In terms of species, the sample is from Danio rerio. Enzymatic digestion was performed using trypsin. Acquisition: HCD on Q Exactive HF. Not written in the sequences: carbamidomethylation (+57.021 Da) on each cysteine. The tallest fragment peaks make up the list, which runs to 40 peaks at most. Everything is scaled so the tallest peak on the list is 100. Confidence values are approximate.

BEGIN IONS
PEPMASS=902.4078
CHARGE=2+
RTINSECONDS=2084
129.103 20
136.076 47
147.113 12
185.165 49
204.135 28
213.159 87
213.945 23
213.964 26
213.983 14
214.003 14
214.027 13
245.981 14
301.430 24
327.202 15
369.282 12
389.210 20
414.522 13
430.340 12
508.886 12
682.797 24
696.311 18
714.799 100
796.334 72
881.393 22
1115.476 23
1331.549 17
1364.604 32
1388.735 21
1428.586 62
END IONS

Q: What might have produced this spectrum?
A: VIYPTDSM[Oxidation]GQFCGQGK
Posterior probability: 0.99

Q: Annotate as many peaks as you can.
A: y1 147.113, y2 204.135, y4 389.210, y6 696.311, y8 881.393, y10 1115.476, y12 1331.549, y13 1428.586, y13(2+) 714.799, y14(2+) 796.334, b2 213.159, y1-H2O 129.103, y13-CH4SO(2+) 682.797, a2 185.165, Imm-Y 136.076

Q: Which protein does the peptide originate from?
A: Choline transporter-like protein 2 (slc44a2, Q7SYC9), residues 60 to 75; the same sequence is also encoded elsewhere (other genes: 1).